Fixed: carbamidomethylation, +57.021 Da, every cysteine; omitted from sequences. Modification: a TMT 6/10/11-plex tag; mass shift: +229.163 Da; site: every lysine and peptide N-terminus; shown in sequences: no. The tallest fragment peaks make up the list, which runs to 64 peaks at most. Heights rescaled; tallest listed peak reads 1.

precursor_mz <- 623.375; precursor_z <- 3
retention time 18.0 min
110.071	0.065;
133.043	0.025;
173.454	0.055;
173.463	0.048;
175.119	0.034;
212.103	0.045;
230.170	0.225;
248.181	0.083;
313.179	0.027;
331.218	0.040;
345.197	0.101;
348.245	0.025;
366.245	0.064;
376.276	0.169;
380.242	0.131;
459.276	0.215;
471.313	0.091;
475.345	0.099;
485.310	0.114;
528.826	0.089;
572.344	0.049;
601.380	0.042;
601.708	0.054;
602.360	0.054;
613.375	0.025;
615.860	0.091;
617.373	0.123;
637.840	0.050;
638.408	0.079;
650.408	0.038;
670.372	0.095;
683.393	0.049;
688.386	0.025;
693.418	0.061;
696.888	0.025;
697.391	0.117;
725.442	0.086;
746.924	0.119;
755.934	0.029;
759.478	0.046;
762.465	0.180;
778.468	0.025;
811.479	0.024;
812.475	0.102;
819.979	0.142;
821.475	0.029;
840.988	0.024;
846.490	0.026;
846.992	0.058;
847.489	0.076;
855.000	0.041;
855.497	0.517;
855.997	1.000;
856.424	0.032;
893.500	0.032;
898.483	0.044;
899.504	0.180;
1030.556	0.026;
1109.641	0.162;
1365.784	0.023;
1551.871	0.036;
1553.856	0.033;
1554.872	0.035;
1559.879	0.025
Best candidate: N(deam)GKPISSSYVK
Confidence: 0.99
Other possibilities: n/a
Modifications: deamidation on N1
Source protein: ATP-dependent 6-phosphofructokinase, liver type (PFKL, P17858)
Location: 270-280
Taxon: Homo sapiens
Precursor neutral mass: 1867.103 Da
Order not fixed by the main ion series: G2-K3, P4-I5
Peak assignments:
- 376.276: y1 +K
- 475.345: y2 +V
- 638.408: y3 +Y
- 725.442: y4 +S
- 812.475: y5 +S
- 899.504: y6 +S
- 1109.641: y8 +PI
- 762.465: y10++ +GK
- 345.197: b1 +N(deam)
- 759.478: b3 +GK
- 380.242: b3++
- 485.310: b5++ +PI
- 528.826: b6++ +S
- 572.344: b7++ +S
- 615.860: b8++ +S
- 697.391: b9++ +Y
- 746.924: b10++ +V
- 688.386: b9-H2O++
- 617.373: precursor-H2O+++
- 230.170: whole tag

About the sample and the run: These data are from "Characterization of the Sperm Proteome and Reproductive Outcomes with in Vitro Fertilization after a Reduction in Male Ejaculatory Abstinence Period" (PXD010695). Organism of origin: Homo sapiens. Proteins were proteolysed with trypsin. MS2 spectra: HCD, acquired on Orbitrap Fusion.